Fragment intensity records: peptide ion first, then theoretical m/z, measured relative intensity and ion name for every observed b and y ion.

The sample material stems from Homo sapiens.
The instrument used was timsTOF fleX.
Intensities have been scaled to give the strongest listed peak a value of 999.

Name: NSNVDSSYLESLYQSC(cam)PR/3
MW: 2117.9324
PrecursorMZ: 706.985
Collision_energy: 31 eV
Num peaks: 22
316.1252 321 b3
405.6818 481 y6(2+)
415.1936 160 b4
432.2024 401 y3
505.7398 351 y8(2+)
519.2344 530 y4
530.2205 345 b5
617.2526 228 b6
647.2930 876 y5
704.2845 216 b7
708.3348 647 y11(2+)
810.3563 999 y6
852.8803 530 y14(2+)
867.3479 148 b8
902.4146 542 y15(2+)
923.4404 555 y7
980.4319 364 b9
1010.4724 974 y8
1109.4746 389 b10
1139.5150 68 y9
1196.5066 308 b11
1415.6624 130 y11

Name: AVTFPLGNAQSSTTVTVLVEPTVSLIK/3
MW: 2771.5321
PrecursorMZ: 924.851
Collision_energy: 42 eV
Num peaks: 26
272.1605 408 b3
419.2289 258 b4
460.3130 279 y4
493.3000 295 y9(2+)
516.2817 607 b5
549.8421 333 y10(2+)
599.3763 548 y11(2+)
629.3657 618 b6
649.9001 859 y12(2+)
660.4291 301 y6
686.3872 301 b7
757.4818 542 y7
800.4301 177 b8
871.4672 322 b9
886.5244 387 y8
887.5140 591 y17(2+)
985.5928 999 y9
999.5258 435 b10
1086.5579 365 b11
1098.6769 483 y10
1177.6625 430 y23(2+)
1197.7454 140 y11
1274.6376 172 b13
1298.7930 226 y12
1375.6852 145 b14
1575.8013 285 b16

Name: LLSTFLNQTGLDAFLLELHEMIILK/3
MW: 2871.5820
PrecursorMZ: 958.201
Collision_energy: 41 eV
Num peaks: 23
314.2074 706 b3
373.2809 887 y3
562.3235 491 b5
563.3204 491 y9(2+)
675.4076 603 b6
676.4045 500 y11(2+)
789.4505 284 b7
842.9708 680 y14(2+)
883.5070 560 y7
917.5091 655 b8
928.0235 999 y16(2+)
978.5474 336 y17(2+)
996.5911 327 y8
1018.5568 500 b9
1042.5767 680 y18(2+)
1099.5981 491 y19(2+)
1125.6337 439 y9
1156.1401 603 y20(2+)
1188.6624 310 b11
1229.6743 689 y21(2+)
1238.7177 396 y10
1250.6615 482 b22(2+)
1323.7142 655 y23(2+)

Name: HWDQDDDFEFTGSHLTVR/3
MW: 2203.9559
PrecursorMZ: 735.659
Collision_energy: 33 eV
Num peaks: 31
274.1874 418 y2
313.1927 797 y5(2+)
324.1455 444 b2
356.7086 699 y6(2+)
375.2350 849 y3
435.7432 973 y8(2+)
488.3191 274 y4
509.2774 490 y9(2+)
530.1938 529 b8(2+)
567.2310 418 b4
573.7988 327 y10(2+)
625.3780 353 y5
647.3329 555 y11(2+)
682.2580 307 b5
712.4100 594 y6
718.7731 483 b11(2+)
762.3599 418 y13(2+)
769.4315 999 y7
859.3293 685 b14(2+)
870.4792 405 y8
912.3118 483 b7
915.8713 346 b15(2+)
941.4161 457 y16(2+)
1015.9294 522 b17(2+)
1017.5476 659 y9
1034.4558 614 y17(2+)
1059.3802 359 b8
1146.5902 157 y10
1188.4229 307 b9
1335.4913 163 b10
1580.5924 274 b13

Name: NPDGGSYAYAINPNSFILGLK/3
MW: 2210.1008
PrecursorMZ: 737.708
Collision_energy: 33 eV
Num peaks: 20
212.1030 470 b2
430.3024 537 y4
494.7949 858 y9(2+)
528.2049 693 b6
543.3865 283 y5
551.8164 626 y10(2+)
643.8770 753 y12(2+)
690.4549 373 y6
691.2682 283 b7
762.3053 432 b8
777.4869 350 y7
891.5298 574 y8
925.3687 999 b9
988.5826 879 y9
996.4058 485 b10
1102.6255 403 y10
1109.4899 224 b11
1215.7096 343 y11
1223.5327 485 b12
1286.7467 276 y12

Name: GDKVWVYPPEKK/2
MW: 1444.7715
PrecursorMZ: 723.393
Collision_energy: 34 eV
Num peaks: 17
275.2078 17 y2
301.1506 121 b3
400.2191 867 b4
404.2504 45 y3
501.3031 187 y4
586.2984 400 b5
598.3559 999 y5
685.3668 539 b6
761.4192 522 y6
848.4301 559 b7
860.4876 397 y7
945.4829 117 b8
1042.5356 24 b9
1046.5669 641 y8
1145.6354 202 y9
1171.5782 155 b10
1299.6732 51 b11

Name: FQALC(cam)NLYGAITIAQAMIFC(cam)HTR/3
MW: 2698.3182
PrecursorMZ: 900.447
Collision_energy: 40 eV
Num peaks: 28
276.1343 999 b2
276.1666 625 y2
347.1714 723 b3
573.2562 533 y4
617.7946 539 y10(2+)
620.2861 288 b5
720.3246 459 y5
724.8605 509 y12(2+)
734.3290 423 b6
816.9211 478 y14(2+)
833.4087 784 y6
845.4318 306 y15(2+)
847.4131 294 b7
926.9635 766 y16(2+)
964.4492 153 y7
983.5055 221 y17(2+)
1035.4863 441 y8
1040.5270 466 y18(2+)
1120.5422 356 y19(2+)
1138.5350 288 b10
1163.5448 313 y9
1177.0844 380 y20(2+)
1212.5867 147 b21(2+)
1212.6029 172 y21(2+)
1234.5819 319 y10
1251.6190 251 b11
1536.7880 398 b14
1632.8348 147 y14

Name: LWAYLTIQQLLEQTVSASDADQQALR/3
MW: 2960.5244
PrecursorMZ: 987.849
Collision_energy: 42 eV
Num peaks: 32
288.2030 329 y2
300.1707 248 b2
359.2401 364 y3
371.2078 495 b3
487.2987 95 y4
502.2438 518 y9(2+)
534.2711 261 b4
581.2784 297 y11(2+)
615.3573 230 y5
630.8126 441 y12(2+)
647.3552 198 b5
681.3364 428 y13(2+)
730.3842 234 y6
748.4028 468 b6
801.4213 230 y7
809.8870 266 y15(2+)
861.4869 679 b7
916.4483 117 y8
989.5455 45 b8
1003.4803 787 y9
1051.0297 333 y19(2+)
1074.5175 297 y10
1107.5717 274 y20(2+)
1117.6040 274 b9
1158.0955 274 y21(2+)
1161.5494 999 y11
1214.6376 324 y22(2+)
1230.6881 45 b10
1260.6179 292 y12
1343.7722 99 b11
1361.6655 162 y13
1472.8148 117 b12

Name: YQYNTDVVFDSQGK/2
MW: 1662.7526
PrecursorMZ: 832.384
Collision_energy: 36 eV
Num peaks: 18
292.1292 298 b2
419.2249 653 y4
455.1925 999 b3
534.2518 739 y5
569.2354 682 b4
670.2831 615 b5
681.3203 826 y6
780.3887 701 y7
785.3101 577 b6
879.4570 663 y8
884.3785 500 b7
983.4469 932 b8
994.4840 653 y9
1095.5317 500 y10
1130.5153 317 b9
1209.5746 394 y11
1372.6379 682 y12
1517.6543 442 b13

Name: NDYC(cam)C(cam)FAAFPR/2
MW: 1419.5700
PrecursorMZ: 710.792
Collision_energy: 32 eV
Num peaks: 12
272.1717 999 y2
393.1405 965 b3
419.2401 406 y3
490.2773 483 y4
553.1711 457 b4
561.3143 102 y5
708.3828 432 y6
713.2018 847 b5
868.4134 711 y7
1002.3444 584 b8
1028.4441 466 y8
1191.5074 686 y9

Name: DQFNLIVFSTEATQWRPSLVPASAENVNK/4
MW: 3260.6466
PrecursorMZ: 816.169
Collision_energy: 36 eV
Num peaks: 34
244.0928 831 b2
391.1612 407 b3
465.2380 706 y9(2+)
474.2671 157 y4
505.2041 423 b4
603.3097 472 y5
618.2882 581 b5
663.3566 494 y13(2+)
674.3468 391 y6
731.3723 532 b6
741.4072 548 y14(2+)
761.3788 445 y7
830.4407 320 b7
832.4159 624 y8
834.4468 733 y15(2+)
898.4761 445 y16(2+)
929.4687 999 y9
948.9999 456 y17(2+)
968.9813 451 b16(2+)
977.5091 250 b8
984.5185 261 y18(2+)
1017.5076 358 b17(2+)
1049.0398 538 y19(2+)
1061.0237 500 b18(2+)
1099.5636 353 y20(2+)
1117.5657 157 b19(2+)
1141.6212 266 y11
1143.0797 337 y21(2+)
1167.0999 255 b20(2+)
1216.6139 239 y22(2+)
1266.1481 451 y23(2+)
1294.6313 152 b11
1365.6685 136 b12
1466.7162 119 b13

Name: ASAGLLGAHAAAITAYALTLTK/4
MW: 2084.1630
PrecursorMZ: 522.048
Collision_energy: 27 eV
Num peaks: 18
287.1350 479 b4
361.2445 446 y3
405.2420 925 y7(2+)
462.2922 710 y4
496.2696 611 b12(2+)
552.8116 520 b13(2+)
575.3763 471 y5
638.8541 768 b15(2+)
641.3617 289 b8
646.4134 900 y6
809.4767 999 y7
843.4829 784 y17(2+)
880.5139 396 y8
920.4948 413 b11
981.5615 421 y9
991.5320 396 b12
1094.6456 91 y10
1104.6160 215 b13

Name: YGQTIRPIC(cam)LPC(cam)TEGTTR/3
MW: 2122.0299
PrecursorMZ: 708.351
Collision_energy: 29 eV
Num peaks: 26
349.1506 295 b3
434.2358 263 y4
450.1983 197 b4
461.2084 964 y8(2+)
517.7504 320 y9(2+)
545.2791 250 b9(2+)
563.2784 162 y5
601.8212 374 b10(2+)
664.3260 241 y6
702.8342 200 y12(2+)
719.3835 384 b6
730.3629 279 b12(2+)
780.8847 320 y13(2+)
780.8867 282 b13(2+)
824.3567 140 y7
837.4267 114 y14(2+)
845.4080 295 b14(2+)
887.9506 450 y15(2+)
921.4095 999 y8
924.4426 203 b16(2+)
929.5203 235 b8
980.4906 285 y17(2+)
1034.4935 212 y9
1089.5510 79 b9
1194.5242 35 y10
1202.6350 54 b10

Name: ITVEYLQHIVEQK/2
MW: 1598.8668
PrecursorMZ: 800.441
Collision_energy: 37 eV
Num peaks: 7
503.2824 999 y4
606.3134 910 b5
753.4254 477 y6
881.4839 865 y7
994.5680 850 y8
1157.6313 432 y9
1196.6674 418 b10